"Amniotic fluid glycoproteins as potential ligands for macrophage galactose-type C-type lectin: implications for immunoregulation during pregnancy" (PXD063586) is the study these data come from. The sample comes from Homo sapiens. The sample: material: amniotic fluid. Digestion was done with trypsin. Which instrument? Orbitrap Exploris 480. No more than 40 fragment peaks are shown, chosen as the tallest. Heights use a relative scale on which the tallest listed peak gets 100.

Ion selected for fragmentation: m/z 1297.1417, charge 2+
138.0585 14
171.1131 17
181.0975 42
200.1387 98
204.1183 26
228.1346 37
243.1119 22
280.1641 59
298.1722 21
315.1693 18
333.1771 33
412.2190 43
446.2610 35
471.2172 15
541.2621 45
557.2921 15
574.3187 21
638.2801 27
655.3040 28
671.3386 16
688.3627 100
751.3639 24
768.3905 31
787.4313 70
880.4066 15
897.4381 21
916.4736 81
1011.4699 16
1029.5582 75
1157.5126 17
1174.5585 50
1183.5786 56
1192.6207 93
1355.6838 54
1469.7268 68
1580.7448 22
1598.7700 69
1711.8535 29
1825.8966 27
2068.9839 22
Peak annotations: 688.36: y5 | 200.14: a2 | 1192.62: y9 | 916.47: y7 | 1029.56: y8 | 787.43: y6 | 1598.77: y12 | 1469.73: y11 | 1183.58: y19++ | 1355.68: y10 | 541.26: int(PTVNE) | 412.22: int(PTVN) | 228.13: b2 | 446.26: y3 | 333.18: y2 | 768.39: b7 | 1711.85: y13 | 655.30: int(PTVNEN) | 1825.90: y14 | 751.36: b7-NH3 | 2068.98: y16 | 574.32: y4 | 315.17: y2-H2O | 671.34: y5-NH3 | 471.22: int(NENL) | 557.29: y4-NH3
Putative peptide: NIPTVNENLENYYLEVNQLE[+57.0215]K (confidence 70%); NIPTVNENLENYYLEVNQLEK[+57.0215] (confidence 5%)